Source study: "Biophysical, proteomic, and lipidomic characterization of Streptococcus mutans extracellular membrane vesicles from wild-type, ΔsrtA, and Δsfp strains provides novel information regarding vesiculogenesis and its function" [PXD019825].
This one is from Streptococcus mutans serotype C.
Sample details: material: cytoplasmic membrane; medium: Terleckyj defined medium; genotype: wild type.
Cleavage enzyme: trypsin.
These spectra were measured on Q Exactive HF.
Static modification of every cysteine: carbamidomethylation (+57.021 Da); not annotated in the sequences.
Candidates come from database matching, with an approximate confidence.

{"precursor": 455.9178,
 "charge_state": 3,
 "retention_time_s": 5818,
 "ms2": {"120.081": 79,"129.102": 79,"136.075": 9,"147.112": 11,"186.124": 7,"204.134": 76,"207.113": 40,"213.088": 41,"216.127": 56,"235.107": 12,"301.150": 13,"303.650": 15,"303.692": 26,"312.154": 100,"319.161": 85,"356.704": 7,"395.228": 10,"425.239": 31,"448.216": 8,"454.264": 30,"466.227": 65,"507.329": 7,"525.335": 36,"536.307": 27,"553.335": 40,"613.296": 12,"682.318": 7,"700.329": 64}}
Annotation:
mz,ion
120.081,Imm-F
129.102,y1-H2O
147.112,y1
186.124,y2-H2O
204.134,y2
207.113,internal SF-CO
213.088,internal PD
235.107,internal SF
301.150,y3-H2O
312.154,internal PDV
319.161,y3
425.239,internal LPDV
448.216,y4-H2O
454.264,b4
466.227,y4
525.335,a5
536.307,b5-NH3
553.335,b5
613.296,y5
682.318,y6-H2O
700.329,y6
ID: KLPDVLSFFN[+0.9840]GK, 99%
Elemental formula: C65H100N14O18; Precursor error: -1.8 ppm; Matched intensity: 87%; Observed mass: 1364.732 Da; Order not shown by the fragments: K1-D4